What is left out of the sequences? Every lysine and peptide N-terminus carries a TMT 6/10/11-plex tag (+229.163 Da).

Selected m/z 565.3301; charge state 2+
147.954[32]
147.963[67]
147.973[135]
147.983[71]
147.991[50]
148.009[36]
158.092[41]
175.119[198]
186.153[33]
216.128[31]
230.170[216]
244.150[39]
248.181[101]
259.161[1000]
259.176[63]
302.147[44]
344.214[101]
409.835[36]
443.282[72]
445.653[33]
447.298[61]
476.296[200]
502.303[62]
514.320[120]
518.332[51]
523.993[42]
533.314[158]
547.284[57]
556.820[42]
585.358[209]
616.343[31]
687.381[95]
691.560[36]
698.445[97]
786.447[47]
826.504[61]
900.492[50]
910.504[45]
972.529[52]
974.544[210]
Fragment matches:
175.119	y1 +R
616.343	y5
687.381	y6 +A
786.447	y7 +V
344.214	b1 +N
443.282	b2 +V
514.320	b3 +A
585.358	b4 +A
698.445	b5 +L
826.504	b6 +Q
158.092	y1-NH3
556.820	p-NH3 2+
230.170	cleaved tag
Ranking:
- NVAALQER, 99%
Modifications: only the fixed ones
Formula: C45[13C]4H85N14[15N]O15
Cleavages seen: 7 of 7
From protein: GRIP1 associated protein 1 (GRIPAP1, A0A8P0SK30)
Location: 141-148
Residues the ladder does not order: none

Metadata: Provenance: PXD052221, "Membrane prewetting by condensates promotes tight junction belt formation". The sample was taken from Canis lupus familiaris. The sample: strain: MDCK-II. Protein digestion was performed with trypsin. The instrument was Orbitrap Fusion Lumos.